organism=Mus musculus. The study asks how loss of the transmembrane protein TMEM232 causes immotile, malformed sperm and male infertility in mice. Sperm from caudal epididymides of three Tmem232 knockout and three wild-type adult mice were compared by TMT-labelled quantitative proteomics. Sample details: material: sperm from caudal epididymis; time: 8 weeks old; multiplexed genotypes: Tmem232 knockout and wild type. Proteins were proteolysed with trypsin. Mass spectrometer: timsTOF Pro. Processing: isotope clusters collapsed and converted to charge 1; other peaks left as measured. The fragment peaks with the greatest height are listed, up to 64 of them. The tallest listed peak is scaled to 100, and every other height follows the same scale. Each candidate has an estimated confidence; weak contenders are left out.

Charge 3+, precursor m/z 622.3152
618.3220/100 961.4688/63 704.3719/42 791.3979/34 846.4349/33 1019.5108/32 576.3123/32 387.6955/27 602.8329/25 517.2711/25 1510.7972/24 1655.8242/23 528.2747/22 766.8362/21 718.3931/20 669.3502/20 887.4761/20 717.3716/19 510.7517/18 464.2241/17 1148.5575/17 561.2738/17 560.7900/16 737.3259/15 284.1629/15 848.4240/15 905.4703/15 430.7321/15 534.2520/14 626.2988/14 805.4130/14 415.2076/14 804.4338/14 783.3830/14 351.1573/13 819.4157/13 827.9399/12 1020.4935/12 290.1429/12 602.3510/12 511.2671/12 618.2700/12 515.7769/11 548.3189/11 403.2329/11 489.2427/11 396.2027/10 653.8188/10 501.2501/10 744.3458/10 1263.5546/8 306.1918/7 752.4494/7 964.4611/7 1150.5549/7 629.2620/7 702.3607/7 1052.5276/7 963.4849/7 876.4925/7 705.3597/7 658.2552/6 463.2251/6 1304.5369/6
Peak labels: 290.1429 (y2), 306.1918 (a3), 387.6955 (b7-NH3 2+), 396.2027 (b7 2+), 403.2329 (y3), 415.2076 (y7-NH3 2+), 463.2251 (b4), 501.2501 (b9-H2O 2+), 517.2711 (y4), 548.3189 (a5), 576.3123 (b5), 618.3220 (y5), 704.3719 (b6), 791.3979 (b7), 846.4349 (y7), 887.4761 (b8-NH3), 961.4688 (y8), 1019.5108 (b9), 1148.5575 (b10)
Candidate sequences:
  PVHEIQSLDEVTNLDR, probability 0.99
Modifications: none
Formula: C79H129N23O29
Bonds covered: 11 of 15
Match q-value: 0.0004
Neutral mass: 1863.924 Da
Termini: one end was not made by the enzyme
Order not shown by the fragments: P1-E4, D15-R16